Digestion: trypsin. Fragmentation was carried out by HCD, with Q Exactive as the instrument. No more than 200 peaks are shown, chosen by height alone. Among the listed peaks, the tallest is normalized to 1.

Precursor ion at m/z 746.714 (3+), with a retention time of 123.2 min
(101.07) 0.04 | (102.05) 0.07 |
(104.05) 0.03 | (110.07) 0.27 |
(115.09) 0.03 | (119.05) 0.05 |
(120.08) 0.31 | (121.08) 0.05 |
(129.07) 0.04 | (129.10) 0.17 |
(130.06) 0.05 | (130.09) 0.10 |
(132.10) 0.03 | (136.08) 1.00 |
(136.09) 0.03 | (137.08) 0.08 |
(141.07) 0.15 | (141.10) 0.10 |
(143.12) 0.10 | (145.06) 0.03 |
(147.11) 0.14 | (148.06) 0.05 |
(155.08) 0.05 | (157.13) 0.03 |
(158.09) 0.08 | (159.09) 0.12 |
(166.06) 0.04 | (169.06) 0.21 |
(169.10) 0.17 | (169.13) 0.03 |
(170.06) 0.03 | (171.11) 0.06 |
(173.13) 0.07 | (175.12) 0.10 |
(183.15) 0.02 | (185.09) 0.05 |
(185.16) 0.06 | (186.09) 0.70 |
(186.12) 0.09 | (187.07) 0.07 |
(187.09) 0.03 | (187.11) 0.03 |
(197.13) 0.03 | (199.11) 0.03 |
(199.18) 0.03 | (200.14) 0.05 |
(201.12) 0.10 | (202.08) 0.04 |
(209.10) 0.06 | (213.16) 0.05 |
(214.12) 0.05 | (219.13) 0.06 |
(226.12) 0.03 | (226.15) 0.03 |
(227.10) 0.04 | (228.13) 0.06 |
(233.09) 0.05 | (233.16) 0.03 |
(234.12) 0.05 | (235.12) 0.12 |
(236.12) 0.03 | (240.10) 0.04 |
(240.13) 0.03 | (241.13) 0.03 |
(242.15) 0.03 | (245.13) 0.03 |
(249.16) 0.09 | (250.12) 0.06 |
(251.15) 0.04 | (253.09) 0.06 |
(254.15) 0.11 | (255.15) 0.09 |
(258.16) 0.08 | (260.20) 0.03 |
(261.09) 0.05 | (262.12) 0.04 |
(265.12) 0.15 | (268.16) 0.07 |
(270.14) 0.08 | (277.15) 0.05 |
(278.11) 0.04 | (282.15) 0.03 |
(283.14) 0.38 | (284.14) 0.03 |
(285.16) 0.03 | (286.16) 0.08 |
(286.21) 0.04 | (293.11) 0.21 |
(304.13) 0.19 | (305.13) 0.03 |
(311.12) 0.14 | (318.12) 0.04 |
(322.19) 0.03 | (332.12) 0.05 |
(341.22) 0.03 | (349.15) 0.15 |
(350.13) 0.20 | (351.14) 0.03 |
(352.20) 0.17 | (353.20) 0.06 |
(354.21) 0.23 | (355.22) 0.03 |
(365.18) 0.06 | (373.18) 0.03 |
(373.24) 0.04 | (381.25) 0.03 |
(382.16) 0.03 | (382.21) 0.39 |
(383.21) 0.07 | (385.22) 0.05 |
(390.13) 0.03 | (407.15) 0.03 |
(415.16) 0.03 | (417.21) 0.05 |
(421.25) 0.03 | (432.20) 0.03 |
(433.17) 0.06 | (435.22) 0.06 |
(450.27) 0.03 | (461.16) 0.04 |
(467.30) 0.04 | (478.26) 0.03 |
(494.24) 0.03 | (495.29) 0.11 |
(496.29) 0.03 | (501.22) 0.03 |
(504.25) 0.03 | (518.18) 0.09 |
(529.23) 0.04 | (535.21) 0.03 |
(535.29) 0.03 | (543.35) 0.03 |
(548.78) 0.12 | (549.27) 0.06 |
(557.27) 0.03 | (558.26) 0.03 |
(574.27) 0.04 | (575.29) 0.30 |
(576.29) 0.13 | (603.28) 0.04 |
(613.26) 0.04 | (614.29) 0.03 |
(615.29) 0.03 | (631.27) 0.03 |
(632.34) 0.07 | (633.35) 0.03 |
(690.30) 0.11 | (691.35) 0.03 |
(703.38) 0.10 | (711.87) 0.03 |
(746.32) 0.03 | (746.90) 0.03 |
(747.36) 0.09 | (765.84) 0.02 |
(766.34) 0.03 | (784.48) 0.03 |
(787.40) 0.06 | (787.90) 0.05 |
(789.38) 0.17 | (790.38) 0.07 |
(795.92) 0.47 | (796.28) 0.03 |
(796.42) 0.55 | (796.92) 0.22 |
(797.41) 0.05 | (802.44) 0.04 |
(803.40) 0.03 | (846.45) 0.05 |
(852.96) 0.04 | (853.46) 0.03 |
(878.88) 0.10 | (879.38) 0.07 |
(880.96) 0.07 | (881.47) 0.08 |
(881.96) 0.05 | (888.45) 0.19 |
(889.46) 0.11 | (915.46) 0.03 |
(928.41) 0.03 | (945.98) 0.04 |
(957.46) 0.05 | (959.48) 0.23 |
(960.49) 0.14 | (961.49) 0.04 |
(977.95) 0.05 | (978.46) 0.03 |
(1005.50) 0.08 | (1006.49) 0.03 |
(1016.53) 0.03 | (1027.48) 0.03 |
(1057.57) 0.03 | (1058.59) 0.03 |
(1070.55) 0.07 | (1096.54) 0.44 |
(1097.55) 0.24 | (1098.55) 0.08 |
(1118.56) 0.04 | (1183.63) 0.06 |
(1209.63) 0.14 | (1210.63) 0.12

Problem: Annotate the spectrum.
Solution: 175.12 y1 +R, 504.25 y4 +NNT, 575.29 y5 +A, 789.38 y7 +VD, 888.45 y8 +V, 959.48 y9 +A, 1096.54 y10 +H, 548.78 y10++, 1209.63 y11 +I, 711.87 y13++ +NV, 795.92 y15++ +PA, 880.96 y17++ +GI, 186.09 b2 +AN, 349.15 b3 +Y, 535.21 b5 +EG, 373.18 y3-NH3, 557.27 y5-H2O, 558.26 y5-NH3, 787.40 y15-NH3++, 169.06 b2-NH3, 332.12 b3-NH3, 461.16 b4-NH3, 518.18 b5-NH3, 631.27 b6-NH3, 158.09 a2, 268.16 int GIP, 283.14 int PAN, 322.19 int IHA, 350.13 int YEG, 382.21 int PANV, 407.15 int NYE, 421.25 int VIHA, 495.29 int PANVI, 102.05 Imm-E, 110.07 Imm-H, 136.08 Imm-Y, 137.08 Imm-Y iso1, 170.06 b2-NH3 iso1, 284.14 int PAN iso1, 351.14 int YEG iso1, 383.21 int PANV iso1, 496.29 int PANVI iso1, 549.27 y10++ iso1, 576.29 y5 iso1, 787.90 y15-NH3++ iso1, 796.42 y15++ iso1, 796.92 y15++ iso2, 797.41 y15++ iso3, 881.47 y17++ iso1, 881.96 y17++ iso2, 889.46 y8 iso1, 960.49 y9 iso1, 961.49 y9 iso2, 1097.55 y10 iso1, 1098.55 y10 iso2, 1210.63 y11 iso1

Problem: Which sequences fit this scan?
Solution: ANYEGIPANVIHAVVDANNTR (0.99)

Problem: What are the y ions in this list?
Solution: y1, y4, y5, y7, y8, y9, y10, y11, y13, y15 and y17.

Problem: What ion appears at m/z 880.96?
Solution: The m/z 880.96 peak is y17++, meaning the last 17 residues (GIPANVIHAVVDANNTR), charge 2+.